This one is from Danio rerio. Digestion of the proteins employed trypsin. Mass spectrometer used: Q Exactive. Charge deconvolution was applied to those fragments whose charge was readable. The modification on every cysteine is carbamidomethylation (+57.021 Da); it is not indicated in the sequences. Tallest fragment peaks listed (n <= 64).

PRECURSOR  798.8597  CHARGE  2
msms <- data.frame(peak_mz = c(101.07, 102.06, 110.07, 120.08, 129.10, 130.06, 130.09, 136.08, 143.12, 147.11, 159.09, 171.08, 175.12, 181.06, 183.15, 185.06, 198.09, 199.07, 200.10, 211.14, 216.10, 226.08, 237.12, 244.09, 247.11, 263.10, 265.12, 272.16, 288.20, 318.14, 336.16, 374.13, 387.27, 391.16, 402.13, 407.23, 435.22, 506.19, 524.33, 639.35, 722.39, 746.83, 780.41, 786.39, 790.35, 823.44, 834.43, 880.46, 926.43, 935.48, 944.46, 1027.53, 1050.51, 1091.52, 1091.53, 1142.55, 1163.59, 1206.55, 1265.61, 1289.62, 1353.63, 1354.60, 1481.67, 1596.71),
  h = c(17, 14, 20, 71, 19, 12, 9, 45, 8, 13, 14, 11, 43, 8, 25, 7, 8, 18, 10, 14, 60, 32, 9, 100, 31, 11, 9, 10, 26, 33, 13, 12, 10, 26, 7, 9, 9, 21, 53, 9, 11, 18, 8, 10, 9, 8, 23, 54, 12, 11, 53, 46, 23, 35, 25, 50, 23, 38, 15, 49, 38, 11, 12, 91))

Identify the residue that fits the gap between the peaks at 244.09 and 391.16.
Observed 147.07, residue mass 147.07, matched to phenylalanine (F).

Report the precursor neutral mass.
Mass (neutral) 1595.705 Da, computed as (m/z − 1.00728) × 2.

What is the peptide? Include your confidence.
1) NEFDFGTM[Oxidation]DHVIR (firm, 99%)

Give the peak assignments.
ion	m/z
y1	175.12
y2	288.20
y3	387.27
y4	524.33
y5	639.35
y6	786.39
y8	944.46
y9	1091.53
y10	1206.55
y11	1353.63
b2	244.09
b3	391.16
b4	506.19
y6-CH4SO	722.39
y7-CH4SO	823.44
y7-H2O(2+)	435.22
y8-CH4SO	880.46
y9-CH4SO	1027.53
y10-CH4SO	1142.55
y11-CH4SO	1289.62
b2-H2O	226.08
b3-NH3	374.13
a2	216.10
parent-NH3(2+)	790.35
parent	1596.71
internal-FD	263.10
E immonium	102.06
H immonium	110.07
F immonium	120.08

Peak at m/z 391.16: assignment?
The ion at m/z 391.16 is b3, corresponding to the first 3 residues (NEF), charge 1+.